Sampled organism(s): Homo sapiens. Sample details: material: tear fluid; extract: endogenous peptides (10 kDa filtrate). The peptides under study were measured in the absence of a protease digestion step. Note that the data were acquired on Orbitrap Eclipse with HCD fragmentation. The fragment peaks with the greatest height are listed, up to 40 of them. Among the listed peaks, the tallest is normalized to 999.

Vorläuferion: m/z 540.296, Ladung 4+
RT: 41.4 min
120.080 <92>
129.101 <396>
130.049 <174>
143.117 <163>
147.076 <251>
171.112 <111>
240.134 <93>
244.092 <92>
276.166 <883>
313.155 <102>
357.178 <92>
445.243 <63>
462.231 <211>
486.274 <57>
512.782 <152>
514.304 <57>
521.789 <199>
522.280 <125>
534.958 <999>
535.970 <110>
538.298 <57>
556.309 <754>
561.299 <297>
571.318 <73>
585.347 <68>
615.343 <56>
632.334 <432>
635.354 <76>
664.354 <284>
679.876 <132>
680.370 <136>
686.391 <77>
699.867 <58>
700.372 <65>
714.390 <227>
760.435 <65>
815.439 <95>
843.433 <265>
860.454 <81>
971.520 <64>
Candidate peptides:
1. KAIQDPRLFAEEKAVADTR (fairly high)
Modified residues: none
Chemical formula: C94H156N28O30
Bonds covered: 7 of 18
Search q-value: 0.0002
From protein: Polymeric immunoglobulin receptor (PIGR, P01833)
Location: 597-615
Protein's organism: Homo sapiens
Precursor neutral mass: 2157.155 Da
Stretches of unproven order: K1-D5, P6-E11, A16-D17, T18-R19
What each peak is:
  276.166 y2
  462.231 y4
  561.299 y5
  632.334 y6
  760.435 y7
  445.243 y8²⁺
  534.958 y14³⁺
  556.309 b5
  635.354 b11²⁺
  699.867 b12²⁺
  971.520 y17-NH3²⁺
  538.298 b5-H2O
  143.117 internal AV-CO
  171.112 internal AV
  244.092 internal QD
  357.178 internal IQD
  585.347 internal PRLFA
  714.390 internal PRLFAE
  120.080 imm. F
  700.372 b12²⁺ iso1